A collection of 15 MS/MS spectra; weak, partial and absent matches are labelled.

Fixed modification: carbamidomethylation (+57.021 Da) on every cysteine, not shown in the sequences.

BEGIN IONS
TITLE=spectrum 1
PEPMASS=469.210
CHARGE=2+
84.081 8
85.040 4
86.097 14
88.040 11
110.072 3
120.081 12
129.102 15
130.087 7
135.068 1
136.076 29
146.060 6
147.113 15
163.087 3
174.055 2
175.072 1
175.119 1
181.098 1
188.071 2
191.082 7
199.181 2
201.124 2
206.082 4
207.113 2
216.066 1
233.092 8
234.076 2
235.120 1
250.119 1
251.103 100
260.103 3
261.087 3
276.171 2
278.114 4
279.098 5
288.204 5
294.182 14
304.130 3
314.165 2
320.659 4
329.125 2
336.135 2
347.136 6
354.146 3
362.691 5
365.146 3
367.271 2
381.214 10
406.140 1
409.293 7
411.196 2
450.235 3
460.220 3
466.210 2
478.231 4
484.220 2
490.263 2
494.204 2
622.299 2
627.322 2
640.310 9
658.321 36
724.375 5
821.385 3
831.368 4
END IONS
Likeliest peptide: [Acetyl]-SFLS[Phospho]SFK
Chance of being right: 60%
Other possibilities: [Acetyl]-S[Phospho]FLSSFK, probability 35%
Labelled peaks, assuming the first: 84.08 imm. K-17 | 86.10 imm. L/I | 120.08 imm. F | 129.10 y1-18 | 130.09 y1-17 | 147.11 y1 | 276.17 y2-18 | 294.18 y2 | 381.21 y3 | 450.24 y4-98 | 460.22 p-18^2+

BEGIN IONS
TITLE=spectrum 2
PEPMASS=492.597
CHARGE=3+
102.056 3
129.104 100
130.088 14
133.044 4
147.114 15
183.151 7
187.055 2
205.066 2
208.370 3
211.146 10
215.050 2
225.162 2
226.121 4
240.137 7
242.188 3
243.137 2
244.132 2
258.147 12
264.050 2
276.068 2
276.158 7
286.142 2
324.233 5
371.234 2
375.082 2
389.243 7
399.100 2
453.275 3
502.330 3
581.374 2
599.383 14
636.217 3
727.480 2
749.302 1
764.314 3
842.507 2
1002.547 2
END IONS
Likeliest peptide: unidentified

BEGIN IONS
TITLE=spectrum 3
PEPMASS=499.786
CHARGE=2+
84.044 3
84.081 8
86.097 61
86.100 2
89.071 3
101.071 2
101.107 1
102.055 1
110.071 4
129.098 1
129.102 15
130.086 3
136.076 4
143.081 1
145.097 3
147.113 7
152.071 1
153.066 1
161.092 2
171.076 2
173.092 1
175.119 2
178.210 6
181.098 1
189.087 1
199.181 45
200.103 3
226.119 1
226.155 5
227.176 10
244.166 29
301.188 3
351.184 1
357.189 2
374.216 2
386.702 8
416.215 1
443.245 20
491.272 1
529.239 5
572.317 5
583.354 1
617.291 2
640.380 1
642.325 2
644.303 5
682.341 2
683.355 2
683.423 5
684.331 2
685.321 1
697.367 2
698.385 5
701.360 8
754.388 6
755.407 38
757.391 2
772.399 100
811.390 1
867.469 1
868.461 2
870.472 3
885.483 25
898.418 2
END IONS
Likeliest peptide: IIALLFT[Phospho]K
Chance of being right: 95%
Backbone bonds with an ion: 4 of 7
Labelled peaks: 84.08 imm. K-17 | 86.10 imm. L/I | 101.11 imm. K | 129.10 y1-18 | 130.09 y1-17 | 147.11 y1 | 199.18 a2 | 227.18 b2 | 351.18 y5^2+ | 386.70 y6^2+ | 443.25 y7^2+ | 491.27 p-17^2+ | 683.36 y5-18 | 684.33 y5-17 | 701.36 y5 | 754.39 y6-18 | 772.40 y6 | 867.47 y7-18 | 868.46 y7-17 | 885.48 y7

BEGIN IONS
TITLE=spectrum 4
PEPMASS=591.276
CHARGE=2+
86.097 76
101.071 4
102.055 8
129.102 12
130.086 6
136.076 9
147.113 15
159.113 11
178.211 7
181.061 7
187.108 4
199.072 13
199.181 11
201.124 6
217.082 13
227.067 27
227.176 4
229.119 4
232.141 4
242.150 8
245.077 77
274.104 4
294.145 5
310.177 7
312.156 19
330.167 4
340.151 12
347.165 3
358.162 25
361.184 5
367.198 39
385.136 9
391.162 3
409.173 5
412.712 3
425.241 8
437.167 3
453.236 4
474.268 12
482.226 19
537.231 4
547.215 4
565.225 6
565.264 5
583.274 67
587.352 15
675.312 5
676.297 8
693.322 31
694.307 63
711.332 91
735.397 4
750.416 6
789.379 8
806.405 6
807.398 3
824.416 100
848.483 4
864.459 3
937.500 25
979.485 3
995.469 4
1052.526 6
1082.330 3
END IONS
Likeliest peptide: none found

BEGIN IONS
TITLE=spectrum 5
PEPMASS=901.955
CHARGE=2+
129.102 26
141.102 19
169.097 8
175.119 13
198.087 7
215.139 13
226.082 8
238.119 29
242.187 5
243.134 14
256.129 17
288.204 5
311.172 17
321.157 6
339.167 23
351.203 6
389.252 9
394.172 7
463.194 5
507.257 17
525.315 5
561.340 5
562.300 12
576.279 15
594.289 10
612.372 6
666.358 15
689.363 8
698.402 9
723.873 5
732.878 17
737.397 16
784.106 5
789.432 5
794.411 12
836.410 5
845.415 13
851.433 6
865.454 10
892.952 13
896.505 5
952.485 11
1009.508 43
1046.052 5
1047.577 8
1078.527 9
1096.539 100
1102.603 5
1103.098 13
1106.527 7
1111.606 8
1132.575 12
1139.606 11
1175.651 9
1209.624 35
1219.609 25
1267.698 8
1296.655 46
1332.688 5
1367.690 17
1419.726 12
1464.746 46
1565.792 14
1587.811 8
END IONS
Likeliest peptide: no peptide assigned

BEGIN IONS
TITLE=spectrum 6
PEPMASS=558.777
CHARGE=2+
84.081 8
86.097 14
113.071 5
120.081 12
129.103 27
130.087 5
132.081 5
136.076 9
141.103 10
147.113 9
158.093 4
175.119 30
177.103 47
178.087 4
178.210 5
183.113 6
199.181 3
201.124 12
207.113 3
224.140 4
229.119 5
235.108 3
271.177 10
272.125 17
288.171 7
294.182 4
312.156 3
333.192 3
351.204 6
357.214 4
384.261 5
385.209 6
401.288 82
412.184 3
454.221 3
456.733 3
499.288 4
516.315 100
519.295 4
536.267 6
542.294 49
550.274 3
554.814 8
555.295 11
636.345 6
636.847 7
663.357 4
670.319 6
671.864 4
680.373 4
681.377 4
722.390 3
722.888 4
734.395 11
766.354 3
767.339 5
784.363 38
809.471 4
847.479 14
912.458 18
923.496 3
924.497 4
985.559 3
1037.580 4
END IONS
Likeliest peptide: [Acetyl]-M[Oxidation]LS[Phospho]KN[Deamidated]IIR with an M+3 precursor
Chance of being right: 99%
Backbone bonds with an ion: 4 of 7
Labelled peaks: 84.08 imm. K-17 | 86.10 imm. L/I | 158.09 y1-17 | 175.12 y1 | 271.18 y2-17 | 357.21 y6-98^2+ | 384.26 y3-17 | 401.29 y3 | 454.22 y7-17^2+ | 499.29 y4-17 | 516.32 y4 | 924.50 y7

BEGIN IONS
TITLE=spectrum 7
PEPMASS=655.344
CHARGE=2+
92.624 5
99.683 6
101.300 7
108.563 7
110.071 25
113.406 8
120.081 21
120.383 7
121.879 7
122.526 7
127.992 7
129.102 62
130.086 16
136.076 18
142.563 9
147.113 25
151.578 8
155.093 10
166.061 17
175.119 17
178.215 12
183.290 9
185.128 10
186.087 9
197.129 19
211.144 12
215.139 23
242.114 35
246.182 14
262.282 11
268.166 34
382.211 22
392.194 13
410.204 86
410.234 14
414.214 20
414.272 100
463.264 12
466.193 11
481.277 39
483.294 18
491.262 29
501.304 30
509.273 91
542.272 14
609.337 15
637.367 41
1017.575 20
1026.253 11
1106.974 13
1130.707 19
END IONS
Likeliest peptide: NPPT[Phospho]VKTVFVK
Chance of being right: 75%
Other possibilities: NPPTVKT[Phospho]VFVK, probability 10%
Labelled peaks, assuming the first: 120.08 imm. F | 129.10 y1-18 | 130.09 y1-17 | 147.11 y1 | 246.18 y2 | 392.19 b4-98 | 410.23 b8-98^2+ | 491.26 b5-98

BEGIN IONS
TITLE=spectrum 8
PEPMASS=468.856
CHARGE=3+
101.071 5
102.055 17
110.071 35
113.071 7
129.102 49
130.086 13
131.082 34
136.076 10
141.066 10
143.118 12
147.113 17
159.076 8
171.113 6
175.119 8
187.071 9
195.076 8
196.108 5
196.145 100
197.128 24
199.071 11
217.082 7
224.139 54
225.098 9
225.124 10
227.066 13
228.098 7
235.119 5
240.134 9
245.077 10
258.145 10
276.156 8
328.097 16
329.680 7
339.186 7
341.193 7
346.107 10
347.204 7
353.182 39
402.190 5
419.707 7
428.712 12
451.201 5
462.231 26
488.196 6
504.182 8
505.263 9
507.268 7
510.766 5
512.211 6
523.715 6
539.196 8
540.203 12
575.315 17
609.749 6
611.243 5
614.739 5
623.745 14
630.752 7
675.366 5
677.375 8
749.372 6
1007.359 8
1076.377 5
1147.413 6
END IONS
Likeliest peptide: no peptide assigned

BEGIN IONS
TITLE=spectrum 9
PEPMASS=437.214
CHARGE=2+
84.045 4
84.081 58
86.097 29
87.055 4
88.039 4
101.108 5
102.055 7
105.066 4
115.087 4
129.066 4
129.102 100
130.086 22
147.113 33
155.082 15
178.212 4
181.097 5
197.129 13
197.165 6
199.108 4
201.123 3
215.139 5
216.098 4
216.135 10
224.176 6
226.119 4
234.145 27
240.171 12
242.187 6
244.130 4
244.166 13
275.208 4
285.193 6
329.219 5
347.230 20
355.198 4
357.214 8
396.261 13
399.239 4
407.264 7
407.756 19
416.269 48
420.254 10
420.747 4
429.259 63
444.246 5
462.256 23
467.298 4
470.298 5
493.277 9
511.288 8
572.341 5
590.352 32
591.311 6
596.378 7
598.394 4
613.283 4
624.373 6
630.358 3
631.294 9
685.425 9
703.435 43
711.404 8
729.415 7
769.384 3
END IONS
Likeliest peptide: no reliable match

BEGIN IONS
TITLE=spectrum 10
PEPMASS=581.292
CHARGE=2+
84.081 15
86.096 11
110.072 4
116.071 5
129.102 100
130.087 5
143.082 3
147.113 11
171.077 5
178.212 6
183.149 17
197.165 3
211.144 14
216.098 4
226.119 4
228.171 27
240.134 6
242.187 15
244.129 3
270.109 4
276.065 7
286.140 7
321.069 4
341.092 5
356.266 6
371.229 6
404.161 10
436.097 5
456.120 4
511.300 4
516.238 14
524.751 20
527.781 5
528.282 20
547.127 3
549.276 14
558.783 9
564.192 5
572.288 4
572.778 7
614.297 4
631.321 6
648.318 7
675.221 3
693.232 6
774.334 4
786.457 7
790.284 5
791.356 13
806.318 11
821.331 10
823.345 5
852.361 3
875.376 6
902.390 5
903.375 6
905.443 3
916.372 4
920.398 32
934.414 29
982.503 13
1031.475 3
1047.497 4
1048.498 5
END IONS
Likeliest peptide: not identified

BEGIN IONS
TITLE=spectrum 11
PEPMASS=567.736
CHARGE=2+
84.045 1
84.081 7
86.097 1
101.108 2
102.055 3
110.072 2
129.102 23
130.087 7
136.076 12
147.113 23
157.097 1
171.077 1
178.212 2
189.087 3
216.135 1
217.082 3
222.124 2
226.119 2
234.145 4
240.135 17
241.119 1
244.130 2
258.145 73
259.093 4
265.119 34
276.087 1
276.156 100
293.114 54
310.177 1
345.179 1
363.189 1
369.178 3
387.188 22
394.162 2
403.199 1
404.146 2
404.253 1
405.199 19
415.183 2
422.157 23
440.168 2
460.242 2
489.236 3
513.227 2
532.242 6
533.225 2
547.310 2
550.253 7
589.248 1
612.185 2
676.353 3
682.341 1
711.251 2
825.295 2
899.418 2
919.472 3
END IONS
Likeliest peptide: KEEQT[Phospho]YEK
Chance of being right: 90%
Other possibilities: KEEQTY[Phospho]EK, probability 5%
Backbone bonds with an ion: 4 of 7
Labelled peaks, assuming the first: 84.05 imm. E-18 | 84.08 imm. K-17 | 101.11 a1 | 102.06 imm. E | 129.10 y1-18 | 130.09 y1-17 | 136.08 imm. Y | 147.11 y1 | 240.14 b2-18 | 241.12 b2-17 | 258.15 b2 | 259.09 internal EE | 265.12 internal YE-28 | 276.16 y2 | 293.11 internal YE | 369.18 b3-18 | 387.19 b3

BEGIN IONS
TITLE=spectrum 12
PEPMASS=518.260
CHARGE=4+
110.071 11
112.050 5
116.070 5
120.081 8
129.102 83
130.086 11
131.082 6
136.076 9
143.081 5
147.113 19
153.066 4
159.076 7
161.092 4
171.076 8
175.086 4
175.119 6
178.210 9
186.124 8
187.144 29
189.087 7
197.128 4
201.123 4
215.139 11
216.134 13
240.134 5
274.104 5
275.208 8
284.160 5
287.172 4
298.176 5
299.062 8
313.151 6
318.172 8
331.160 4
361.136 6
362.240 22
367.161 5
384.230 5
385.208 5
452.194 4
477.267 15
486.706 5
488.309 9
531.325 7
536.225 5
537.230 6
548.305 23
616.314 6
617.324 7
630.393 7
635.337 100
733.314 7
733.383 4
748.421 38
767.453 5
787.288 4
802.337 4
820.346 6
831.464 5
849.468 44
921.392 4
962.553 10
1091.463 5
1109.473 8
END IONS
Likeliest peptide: no reliable match

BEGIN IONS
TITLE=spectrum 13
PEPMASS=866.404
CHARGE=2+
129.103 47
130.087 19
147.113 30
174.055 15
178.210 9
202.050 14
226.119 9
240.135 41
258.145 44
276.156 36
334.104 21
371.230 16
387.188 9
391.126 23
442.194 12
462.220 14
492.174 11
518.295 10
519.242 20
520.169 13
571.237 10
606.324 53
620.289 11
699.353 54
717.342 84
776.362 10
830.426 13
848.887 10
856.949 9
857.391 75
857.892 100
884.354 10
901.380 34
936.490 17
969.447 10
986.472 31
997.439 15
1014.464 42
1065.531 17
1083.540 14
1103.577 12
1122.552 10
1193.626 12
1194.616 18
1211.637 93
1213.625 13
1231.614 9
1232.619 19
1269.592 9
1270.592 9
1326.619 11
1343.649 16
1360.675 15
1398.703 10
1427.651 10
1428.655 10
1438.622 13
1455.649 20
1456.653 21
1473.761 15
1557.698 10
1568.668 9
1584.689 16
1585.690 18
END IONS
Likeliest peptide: no confident match

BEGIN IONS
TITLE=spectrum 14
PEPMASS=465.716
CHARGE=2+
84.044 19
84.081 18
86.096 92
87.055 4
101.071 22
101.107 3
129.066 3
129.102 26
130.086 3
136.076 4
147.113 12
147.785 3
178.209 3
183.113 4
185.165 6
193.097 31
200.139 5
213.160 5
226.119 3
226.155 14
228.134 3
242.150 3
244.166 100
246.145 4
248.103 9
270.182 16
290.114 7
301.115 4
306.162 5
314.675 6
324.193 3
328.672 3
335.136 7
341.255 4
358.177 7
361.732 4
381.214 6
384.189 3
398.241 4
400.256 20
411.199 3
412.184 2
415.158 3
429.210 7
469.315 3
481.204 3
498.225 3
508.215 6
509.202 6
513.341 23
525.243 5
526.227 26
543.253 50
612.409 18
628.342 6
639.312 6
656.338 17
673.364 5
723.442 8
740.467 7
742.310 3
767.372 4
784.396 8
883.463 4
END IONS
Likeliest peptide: no confident match

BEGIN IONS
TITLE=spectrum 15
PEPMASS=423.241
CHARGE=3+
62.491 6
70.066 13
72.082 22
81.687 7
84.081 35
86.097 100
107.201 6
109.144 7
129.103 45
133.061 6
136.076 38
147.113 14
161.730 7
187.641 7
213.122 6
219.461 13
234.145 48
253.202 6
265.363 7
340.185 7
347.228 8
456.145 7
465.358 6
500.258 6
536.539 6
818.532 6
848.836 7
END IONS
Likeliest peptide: no peptide assigned

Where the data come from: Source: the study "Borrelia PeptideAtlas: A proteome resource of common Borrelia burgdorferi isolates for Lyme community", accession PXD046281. Species: Borreliella burgdorferi. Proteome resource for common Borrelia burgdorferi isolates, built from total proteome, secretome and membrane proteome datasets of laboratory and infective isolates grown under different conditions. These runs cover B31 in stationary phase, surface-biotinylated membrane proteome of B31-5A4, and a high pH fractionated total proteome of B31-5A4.